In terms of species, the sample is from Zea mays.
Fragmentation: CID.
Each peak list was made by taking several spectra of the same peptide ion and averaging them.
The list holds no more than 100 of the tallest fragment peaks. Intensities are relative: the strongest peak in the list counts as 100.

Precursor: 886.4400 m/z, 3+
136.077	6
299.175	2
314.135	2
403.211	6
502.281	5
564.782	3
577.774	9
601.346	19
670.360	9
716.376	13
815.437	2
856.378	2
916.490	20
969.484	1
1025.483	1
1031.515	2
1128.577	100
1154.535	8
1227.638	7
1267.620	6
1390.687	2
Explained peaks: y4 403.211 | y5 502.281 | y6 601.346 | y7 716.376 | y8 815.437 | y9 916.490 | y10 1031.515 | y11 1128.577 | y11^2 564.782 | y12 1227.638 | y13 1390.687 | b3 299.175 | b6 670.360 | b9 1025.483 | b10 1154.535 | b10^2 577.774 | b11 1267.620 | internal PDT 314.135 | imm Y 136.077
Top candidate: NALKNEPEEELYVPDTVDVVGGNR
Estimated confidence: 0.99
Theoretical neutral mass: 2656.2980 Da | Matched intensity: 98% | Backbone bonds with an ion: 14 of 23